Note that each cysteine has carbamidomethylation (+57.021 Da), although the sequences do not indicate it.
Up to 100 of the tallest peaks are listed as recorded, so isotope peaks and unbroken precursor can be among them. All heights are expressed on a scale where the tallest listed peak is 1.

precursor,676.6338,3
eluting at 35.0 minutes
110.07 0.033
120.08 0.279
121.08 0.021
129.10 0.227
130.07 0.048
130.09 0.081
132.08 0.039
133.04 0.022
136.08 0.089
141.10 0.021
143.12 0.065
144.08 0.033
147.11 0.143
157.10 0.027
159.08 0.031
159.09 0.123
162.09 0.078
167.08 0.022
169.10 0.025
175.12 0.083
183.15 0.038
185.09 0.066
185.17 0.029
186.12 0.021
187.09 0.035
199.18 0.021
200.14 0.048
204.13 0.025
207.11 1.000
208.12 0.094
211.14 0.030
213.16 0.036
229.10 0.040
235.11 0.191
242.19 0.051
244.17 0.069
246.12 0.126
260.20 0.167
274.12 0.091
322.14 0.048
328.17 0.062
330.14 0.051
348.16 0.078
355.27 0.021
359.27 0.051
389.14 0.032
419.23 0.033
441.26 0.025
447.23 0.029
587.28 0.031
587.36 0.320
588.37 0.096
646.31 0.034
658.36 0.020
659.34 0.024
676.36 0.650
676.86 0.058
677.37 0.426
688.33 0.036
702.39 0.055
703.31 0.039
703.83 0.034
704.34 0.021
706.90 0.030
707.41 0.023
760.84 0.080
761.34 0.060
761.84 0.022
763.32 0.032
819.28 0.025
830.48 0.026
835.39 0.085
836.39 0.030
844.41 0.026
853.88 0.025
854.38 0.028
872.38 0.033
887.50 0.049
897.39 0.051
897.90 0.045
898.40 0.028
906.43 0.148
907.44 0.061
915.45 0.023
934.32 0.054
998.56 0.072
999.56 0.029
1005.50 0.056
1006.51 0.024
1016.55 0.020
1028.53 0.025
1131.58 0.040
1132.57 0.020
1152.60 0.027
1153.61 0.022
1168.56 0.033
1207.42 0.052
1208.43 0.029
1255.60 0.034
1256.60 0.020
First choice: SFSWDNCDEGKDPMVLK
Est. probability: 99%
Not ruled out: none
Chemical formula: C87H130N22O30S2 | Calculated monoisotopic mass: 2026.8765 Da | Error: +1.5 ppm | Bond coverage: 14 of 16 | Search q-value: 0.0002 | Protein's organism: Equus caballus | Precursor neutral mass: 2026.880 Da | Residues the ladder does not order: S1-F2, P13-M14
Identified fragments: 207.11 -> a2, 587.36 -> y5, 120.08 -> imm. F, 129.10 -> y1-H2O, 235.11 -> b2, 260.20 -> y2, 147.11 -> y1, 246.12 -> int. SW-CO, 159.09 -> imm. W, 588.37 -> y5 isotope, 208.12 -> a2 isotope, 274.12 -> int. SW, 130.09 -> y1-NH3, 760.84 -> y13 2+, 328.17 -> int. PMV, 761.34 -> y13 2+ isotope, 702.39 -> y6, 242.19 -> y2-H2O, 359.27 -> y3, 897.39 -> y15 2+, 887.50 -> y8, 322.14 -> b3, 897.90 -> y15 2+ isotope, 1131.58 -> y10, 229.10 -> int. PM, 703.31 -> y12 2+, 213.16 -> int. VL, 646.31 -> y11 2+, 389.14 -> int. SWD, 185.17 -> int. VL-CO, 898.40 -> y15 2+ 2nd isotope, 854.38 -> y14 2+ isotope, 830.48 -> y7, 441.26 -> int. PMVL, 853.88 -> y14 2+, 133.04 -> imm. C(cam), 761.84 -> y13 2+ 2nd isotope, 121.08 -> imm. F isotope, 186.12 -> int. GK, 1016.55 -> y9

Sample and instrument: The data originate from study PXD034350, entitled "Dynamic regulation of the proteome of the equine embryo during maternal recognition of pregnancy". The specimen is from Equus caballus. Embryo samples concentrated on 10K Amicon filters, short SDS-PAGE, in-gel reduction, alkylation, LysC and trypsin digestion; nano-LC on a 50 cm C18 EasySpray column coupled to a Q Exactive HF-X, data-dependent acquisition, MaxQuant analysis. Sample details: material: embryo (conceptus). Proteins were digested with trypsin. Fragmentation method: HCD.